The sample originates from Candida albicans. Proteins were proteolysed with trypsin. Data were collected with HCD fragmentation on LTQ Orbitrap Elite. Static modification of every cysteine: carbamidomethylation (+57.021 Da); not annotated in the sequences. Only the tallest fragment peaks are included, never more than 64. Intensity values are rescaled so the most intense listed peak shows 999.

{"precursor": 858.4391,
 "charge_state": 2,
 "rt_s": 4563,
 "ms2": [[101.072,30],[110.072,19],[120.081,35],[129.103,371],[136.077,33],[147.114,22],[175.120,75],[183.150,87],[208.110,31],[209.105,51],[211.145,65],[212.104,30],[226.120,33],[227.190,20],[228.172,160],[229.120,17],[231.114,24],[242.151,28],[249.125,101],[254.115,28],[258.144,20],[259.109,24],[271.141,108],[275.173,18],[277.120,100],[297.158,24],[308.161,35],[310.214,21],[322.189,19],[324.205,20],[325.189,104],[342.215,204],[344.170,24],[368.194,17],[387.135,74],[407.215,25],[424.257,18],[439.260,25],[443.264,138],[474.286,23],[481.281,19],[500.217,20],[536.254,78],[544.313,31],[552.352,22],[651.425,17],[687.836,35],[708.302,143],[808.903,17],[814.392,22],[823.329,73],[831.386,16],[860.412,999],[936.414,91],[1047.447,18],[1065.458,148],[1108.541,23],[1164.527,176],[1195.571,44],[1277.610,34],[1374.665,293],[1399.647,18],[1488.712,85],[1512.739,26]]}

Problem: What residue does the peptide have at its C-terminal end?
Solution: R, arginine.

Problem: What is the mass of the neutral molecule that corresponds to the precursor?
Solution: 1714.864 Da, obtained as 2 × (m/z − 1.00728).

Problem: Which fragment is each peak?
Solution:
175.12  y(1) +R
536.25  y(4) +EMT
708.30  y(6) +GD
823.33  y(7) +D
936.41  y(8) +L
1065.46  y(9) +E
1164.53  y(10) +V
1277.61  y(11) +I
1374.67  y(12) +P
687.84  y(12)++
1488.71  y(13) +N
808.90  y(14)++ +K
228.17  b(2) +VK
342.22  b(3) +N
552.35  b(5) +PI
651.43  b(6) +V
1047.45  y(9)-H2O
211.15  b(2)-NH3
324.21  b(3)-H2O
325.19  b(3)-NH3
212.10  int NP
229.12  int VE
310.21  int PIV
424.26  int NPIV
439.26  int PIVE

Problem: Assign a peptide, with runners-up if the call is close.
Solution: VKNPIVELDGDEMTR 99%

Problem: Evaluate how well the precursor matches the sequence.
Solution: The error is +4.5 ppm, given a calculated m/z of 858.4353.

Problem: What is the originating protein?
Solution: Isocitrate dehydrogenase [NADP] (IDP1, A0A1D8PHH7), residues 35 to 49.